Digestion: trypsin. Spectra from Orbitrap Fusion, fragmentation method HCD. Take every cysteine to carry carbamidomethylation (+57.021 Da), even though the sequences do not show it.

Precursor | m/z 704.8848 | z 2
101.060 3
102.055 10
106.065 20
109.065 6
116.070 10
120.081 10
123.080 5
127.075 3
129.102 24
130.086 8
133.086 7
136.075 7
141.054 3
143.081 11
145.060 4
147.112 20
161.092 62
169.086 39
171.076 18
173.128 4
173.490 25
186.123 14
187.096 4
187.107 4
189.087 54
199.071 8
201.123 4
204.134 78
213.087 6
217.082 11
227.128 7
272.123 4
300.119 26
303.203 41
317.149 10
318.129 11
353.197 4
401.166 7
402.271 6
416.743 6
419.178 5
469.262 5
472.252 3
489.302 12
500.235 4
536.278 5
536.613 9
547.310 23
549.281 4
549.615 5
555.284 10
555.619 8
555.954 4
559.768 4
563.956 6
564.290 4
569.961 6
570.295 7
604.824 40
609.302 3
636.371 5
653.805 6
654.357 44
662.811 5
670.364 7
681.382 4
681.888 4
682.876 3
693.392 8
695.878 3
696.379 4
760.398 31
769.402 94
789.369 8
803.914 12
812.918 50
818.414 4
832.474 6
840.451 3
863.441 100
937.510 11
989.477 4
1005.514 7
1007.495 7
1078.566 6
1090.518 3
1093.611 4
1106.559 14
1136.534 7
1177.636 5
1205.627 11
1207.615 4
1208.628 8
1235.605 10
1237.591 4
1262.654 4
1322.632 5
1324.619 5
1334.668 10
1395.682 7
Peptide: TVDRPFGFSVVGK
Probability correct: 0.99
Calculated mass: 1407.7510 Da | Explained intensity: 33% | Cleavages seen: 12 of 12 | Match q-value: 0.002 | Observed mass: 1407.755 Da
Matched peaks:
204.134 → y2
654.357 → y12^2
303.203 → y3
604.824 → y11^2
129.102 → y1-18
547.310 → y10^2
147.112 → y1
1106.559 → b10
186.123 → y2-18
489.302 → y5
1205.627 → b11
937.510 → y9
120.081 → immonium F
1208.628 → y11
693.392 → y7
130.086 → y1-17
1007.495 → b9
1078.566 → a10
402.271 → y4
469.262 → y9^2
1177.636 → a11
636.371 → y6
1093.611 → y10
187.107 → y2-17
989.477 → b9-18
201.123 → b2
1262.654 → b12
173.128 → a2
696.379 → parent-18^2+i
472.252 → b4
840.451 → y8
695.878 → parent-18^2